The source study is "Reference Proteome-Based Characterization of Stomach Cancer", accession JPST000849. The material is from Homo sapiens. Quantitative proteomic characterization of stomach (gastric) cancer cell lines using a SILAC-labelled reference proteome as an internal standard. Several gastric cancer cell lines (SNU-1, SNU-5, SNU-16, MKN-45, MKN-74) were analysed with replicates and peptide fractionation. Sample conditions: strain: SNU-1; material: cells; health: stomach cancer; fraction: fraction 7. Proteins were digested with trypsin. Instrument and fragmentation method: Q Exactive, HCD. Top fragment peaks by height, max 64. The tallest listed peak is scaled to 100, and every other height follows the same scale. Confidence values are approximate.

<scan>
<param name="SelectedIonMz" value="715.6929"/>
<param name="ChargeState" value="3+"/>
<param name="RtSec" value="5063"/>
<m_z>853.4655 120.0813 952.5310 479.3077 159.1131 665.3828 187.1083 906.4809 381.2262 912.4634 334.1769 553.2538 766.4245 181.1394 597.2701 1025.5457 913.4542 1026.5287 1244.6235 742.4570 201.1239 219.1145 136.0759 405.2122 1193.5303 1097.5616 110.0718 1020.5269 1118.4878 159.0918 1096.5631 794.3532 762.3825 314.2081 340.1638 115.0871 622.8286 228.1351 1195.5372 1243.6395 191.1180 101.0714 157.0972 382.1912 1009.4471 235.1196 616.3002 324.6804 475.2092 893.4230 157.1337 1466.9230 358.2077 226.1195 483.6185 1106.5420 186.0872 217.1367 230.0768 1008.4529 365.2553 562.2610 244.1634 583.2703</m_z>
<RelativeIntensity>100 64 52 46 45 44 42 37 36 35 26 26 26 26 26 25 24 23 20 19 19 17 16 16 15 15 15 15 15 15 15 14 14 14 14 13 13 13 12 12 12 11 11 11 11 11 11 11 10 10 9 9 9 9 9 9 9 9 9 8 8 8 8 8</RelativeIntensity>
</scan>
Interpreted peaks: 181.1394 y1, 365.2553 y3, 479.3077 y5, 665.3828 y6, 766.4245 y7, 853.4655 y8, 952.5310 y9, 382.1912 b3, 553.2538 b5, 794.3532 b8, 893.4230 b9, 1008.4529 b10, 1193.5303 b12, 597.2701 b12 2+, 324.6804 y6-NH3 2+, 217.1367 a2, 186.0872 internal GGA, 110.0718 imm. H, 159.0918 imm. W
Assignment: MIHGNPSGVDNAVSTWGGALR(+6)
Chance of being right: 0.99
Modifications: a heavy SILAC label on R21 | Mass error: +1.9 ppm | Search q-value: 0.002 | Species: Homo sapiens